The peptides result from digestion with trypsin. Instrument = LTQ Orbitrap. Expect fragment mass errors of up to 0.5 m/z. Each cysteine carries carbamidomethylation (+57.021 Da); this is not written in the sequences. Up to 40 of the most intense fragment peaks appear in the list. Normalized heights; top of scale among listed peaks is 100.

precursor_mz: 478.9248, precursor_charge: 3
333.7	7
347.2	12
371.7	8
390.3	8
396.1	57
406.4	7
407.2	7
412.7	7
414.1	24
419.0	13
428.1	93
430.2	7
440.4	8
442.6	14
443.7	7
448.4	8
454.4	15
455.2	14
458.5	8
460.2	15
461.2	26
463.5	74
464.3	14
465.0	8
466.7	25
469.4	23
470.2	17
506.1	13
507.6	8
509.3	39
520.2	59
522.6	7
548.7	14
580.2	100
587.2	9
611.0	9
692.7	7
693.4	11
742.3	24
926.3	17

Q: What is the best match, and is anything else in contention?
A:
1. IHEACMLALGSVK(+6.02) | 0.99

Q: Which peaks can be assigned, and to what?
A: 347.2 is y7 2+, 371.7 is b6 2+, 396.1 is y4, 412.7 is y8 2+, 428.1 is b7 2+, 463.5 is b8 2+, 509.3 is y5, 520.2 is b9 2+, 548.7 is b10 2+, 580.2 is y6, 611.0 is b5, 693.4 is y7, 742.3 is b6, 926.3 is b8

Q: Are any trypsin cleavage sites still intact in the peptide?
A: It has none.